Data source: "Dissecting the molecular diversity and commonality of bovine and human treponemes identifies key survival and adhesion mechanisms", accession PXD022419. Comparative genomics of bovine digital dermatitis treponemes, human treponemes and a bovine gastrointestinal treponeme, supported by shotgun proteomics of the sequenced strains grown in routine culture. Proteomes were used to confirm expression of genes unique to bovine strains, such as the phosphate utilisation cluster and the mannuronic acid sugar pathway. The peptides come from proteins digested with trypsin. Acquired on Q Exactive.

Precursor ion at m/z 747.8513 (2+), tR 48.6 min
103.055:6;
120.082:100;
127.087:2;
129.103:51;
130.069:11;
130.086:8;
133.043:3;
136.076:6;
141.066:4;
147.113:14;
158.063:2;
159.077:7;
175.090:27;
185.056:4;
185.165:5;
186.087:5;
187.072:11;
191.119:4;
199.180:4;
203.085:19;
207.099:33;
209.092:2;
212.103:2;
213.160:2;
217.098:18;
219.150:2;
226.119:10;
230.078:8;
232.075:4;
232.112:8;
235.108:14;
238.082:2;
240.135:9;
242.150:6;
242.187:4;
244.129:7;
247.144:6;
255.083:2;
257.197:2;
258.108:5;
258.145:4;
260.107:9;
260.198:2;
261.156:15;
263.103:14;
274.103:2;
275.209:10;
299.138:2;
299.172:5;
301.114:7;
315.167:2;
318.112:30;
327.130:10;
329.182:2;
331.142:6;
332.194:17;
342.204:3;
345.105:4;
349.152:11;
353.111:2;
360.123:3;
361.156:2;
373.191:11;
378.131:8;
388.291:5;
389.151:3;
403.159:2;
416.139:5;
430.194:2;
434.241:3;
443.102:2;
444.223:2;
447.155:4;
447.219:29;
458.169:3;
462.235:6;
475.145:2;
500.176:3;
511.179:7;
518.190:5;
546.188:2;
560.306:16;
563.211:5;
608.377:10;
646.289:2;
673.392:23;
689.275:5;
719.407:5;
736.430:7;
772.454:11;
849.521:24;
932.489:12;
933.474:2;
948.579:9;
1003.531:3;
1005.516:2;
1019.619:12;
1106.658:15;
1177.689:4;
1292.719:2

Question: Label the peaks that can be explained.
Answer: 147.113 = y1; 261.156 = y2; 332.194 = y3; 447.219 = y4; 560.306 = y5; 673.392 = y6; 772.454 = y7; 932.489 = y8; 1003.531 = y9; 263.103 = b2; 378.131 = b3; 563.211 = b5; 129.103 = y1-H2O; 130.086 = y1-NH3; 244.129 = y2-NH3; 315.167 = y3-NH3; 430.194 = y4-NH3; 360.123 = b3-H2O; 475.145 = b4-NH3; 546.188 = b5-NH3; 235.108 = a2; 301.114 = DNA internal; 331.142 = AC(cam)V internal; 342.204 = LID internal; 345.105 = DDN internal; 373.191 = C(cam)VL internal; 120.082 = immonium F; 133.043 = immonium C(cam)

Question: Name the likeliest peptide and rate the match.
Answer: FDDNAC(cam)VLIDANK (0.99)
Further peaks fit a co-eluting peptide: MADASAVIQGYIKK, charge 2, m/z 747.90; its peaks: 203.085 = b2; 275.209 = y2; 318.112 = b3; 388.291 = y3; 389.151 = b4; 608.377 = y5; 646.289 = b7; 849.521 = y7; 1106.658 = y10; 1177.689 = y11; 1292.719 = y12